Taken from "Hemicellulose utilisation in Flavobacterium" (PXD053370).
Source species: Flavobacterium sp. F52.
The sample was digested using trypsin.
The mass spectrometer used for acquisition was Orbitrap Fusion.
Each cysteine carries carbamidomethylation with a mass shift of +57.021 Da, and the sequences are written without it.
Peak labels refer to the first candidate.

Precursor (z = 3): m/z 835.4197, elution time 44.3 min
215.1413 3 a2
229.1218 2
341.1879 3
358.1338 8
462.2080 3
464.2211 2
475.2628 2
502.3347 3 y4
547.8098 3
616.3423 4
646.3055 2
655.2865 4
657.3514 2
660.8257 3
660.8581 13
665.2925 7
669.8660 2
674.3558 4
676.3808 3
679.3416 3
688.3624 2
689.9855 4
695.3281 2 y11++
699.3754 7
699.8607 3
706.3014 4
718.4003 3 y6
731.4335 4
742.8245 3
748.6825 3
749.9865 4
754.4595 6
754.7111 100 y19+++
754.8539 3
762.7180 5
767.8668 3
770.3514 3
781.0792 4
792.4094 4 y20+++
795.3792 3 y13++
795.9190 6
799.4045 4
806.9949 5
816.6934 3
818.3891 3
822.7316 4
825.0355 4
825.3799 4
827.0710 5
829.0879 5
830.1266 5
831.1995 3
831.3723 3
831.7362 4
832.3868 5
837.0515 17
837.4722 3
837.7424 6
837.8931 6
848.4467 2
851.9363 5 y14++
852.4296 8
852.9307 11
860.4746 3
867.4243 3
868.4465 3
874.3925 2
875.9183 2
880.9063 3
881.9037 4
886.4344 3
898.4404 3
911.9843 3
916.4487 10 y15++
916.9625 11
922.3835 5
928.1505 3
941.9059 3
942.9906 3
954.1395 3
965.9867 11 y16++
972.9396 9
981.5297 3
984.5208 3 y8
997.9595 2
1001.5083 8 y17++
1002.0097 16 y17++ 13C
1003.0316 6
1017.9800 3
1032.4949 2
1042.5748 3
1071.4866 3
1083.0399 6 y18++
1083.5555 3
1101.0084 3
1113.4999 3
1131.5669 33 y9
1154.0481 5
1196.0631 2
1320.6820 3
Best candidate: EIPYAVEIVTEEFHETDTIIR 99%
Monoisotopic mass: 2503.2482 Da; Intensity explained: 38%; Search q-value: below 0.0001; Observed mass: 2503.237 Da